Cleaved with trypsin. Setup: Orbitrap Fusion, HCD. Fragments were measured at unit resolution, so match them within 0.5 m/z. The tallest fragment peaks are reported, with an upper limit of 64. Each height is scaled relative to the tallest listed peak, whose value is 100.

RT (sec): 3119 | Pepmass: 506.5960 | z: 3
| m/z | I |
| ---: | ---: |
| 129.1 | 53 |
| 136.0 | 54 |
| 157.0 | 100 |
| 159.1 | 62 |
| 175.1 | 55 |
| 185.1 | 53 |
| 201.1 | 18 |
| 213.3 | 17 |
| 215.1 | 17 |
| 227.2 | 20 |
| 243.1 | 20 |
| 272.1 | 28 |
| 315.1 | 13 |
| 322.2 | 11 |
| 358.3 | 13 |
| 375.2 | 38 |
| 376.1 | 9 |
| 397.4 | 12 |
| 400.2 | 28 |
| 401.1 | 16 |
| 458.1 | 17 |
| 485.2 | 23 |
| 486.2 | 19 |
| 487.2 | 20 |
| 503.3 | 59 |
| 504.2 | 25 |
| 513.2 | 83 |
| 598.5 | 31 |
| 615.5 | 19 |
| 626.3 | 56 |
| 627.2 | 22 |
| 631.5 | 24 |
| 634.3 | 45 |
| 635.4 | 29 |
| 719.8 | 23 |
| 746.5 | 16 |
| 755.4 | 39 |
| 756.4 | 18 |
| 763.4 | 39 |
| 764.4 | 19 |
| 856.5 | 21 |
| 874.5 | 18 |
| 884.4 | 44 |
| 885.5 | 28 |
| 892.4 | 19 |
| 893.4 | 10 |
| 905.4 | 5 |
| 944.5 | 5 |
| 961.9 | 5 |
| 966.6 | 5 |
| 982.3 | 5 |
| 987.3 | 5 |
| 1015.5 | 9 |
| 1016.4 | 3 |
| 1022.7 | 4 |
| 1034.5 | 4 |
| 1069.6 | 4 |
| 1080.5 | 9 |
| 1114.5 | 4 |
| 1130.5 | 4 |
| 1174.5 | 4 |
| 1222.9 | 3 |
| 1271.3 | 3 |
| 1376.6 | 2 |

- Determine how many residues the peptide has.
  Residue count: 12.

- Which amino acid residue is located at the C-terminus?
  R = arginine.

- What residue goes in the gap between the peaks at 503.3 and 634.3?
  Between the peaks lies a gap of 131.0, matching methionine (M), for which the residue mass is 131.0.

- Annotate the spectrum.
  y1 175.1
y3 375.2
y4 503.3
y5 634.3
y6 763.4
y7 892.4
b2²⁺ 136.0
b3 400.2
b4 513.2
b5 626.3
b6 755.4
b7 884.4
b8 1015.5
a2 243.1
y4-H2O or a4 485.2
y10-H2O²⁺ or b10²⁺ 615.5
y3 iso1 376.1
y4 iso1 504.2
b5 iso1 627.2
b6 iso1 756.4
y6 iso1 764.4
b7 iso1 885.5
y7 iso1 893.4
b8 iso1 1016.4

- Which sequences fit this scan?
  1. NRELLEEMQSLR, confident

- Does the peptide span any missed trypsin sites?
  Count: 1. Location: after R2.

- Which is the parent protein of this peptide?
  Serine/threonine-protein kinase MRCK beta (Cdc42bpb, Q7TT50), residues 918 to 929.

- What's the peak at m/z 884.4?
  You are looking at b7 at m/z 884.4, which corresponds to the first 7 residues (NRELLEE), charge 1+.